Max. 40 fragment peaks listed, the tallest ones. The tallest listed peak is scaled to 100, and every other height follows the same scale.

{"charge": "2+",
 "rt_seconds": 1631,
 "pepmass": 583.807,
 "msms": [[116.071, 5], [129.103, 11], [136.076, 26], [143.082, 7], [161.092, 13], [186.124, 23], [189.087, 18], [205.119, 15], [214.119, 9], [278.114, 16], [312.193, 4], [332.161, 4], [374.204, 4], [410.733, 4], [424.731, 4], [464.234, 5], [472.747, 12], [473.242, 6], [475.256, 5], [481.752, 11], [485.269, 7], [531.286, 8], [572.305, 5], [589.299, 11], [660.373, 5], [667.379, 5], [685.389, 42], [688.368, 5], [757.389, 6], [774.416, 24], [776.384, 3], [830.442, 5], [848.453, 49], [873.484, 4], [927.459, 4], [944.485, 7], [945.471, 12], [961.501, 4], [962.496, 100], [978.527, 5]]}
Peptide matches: {"STGKPTLYNVS": "secure"}
Modifications: none | Formula: C51H83N13O18 | Share of listed intensity explained: 83% | Cleavages seen: 7 of 10 | From protein: Immunoglobulin mu heavy chain (P0DOX6) | Taxon: Homo sapiens | Neutral mass: 1165.599 Da
Explained peaks:
y2 205.119
y9 978.527
b2 189.087
b4 374.204
b6 572.305
b7 685.389
b8 848.453
b8++ 424.731
b9 962.496
b9++ 481.752
b10++ 531.286
y7-NH3 776.384
y9-NH3 961.501
b7-H2O 667.379
b8-H2O 830.442
b9-H2O 944.485
b9-NH3 945.471
b9-H2O++ 472.747
b9-NH3++ 473.242
a2 161.092
int. GK 186.124
int. NV 214.119
int. YN 278.114
int. PTL 312.193
int. PTLY 475.256
int. PTLYN 589.299
int. PTLYNV 688.368
Y immonium 136.076

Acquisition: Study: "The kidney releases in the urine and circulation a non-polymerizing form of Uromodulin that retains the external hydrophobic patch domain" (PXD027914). Material from Homo sapiens was analysed. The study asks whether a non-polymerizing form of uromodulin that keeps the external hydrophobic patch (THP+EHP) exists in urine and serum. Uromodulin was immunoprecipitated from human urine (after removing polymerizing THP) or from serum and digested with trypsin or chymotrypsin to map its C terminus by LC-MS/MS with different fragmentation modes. Sample conditions: method: Orbitrap Fusion Lumos, trypsin digest, EThcD. The proteins had been digested by trypsin. How were the ions fragmented? By HCD.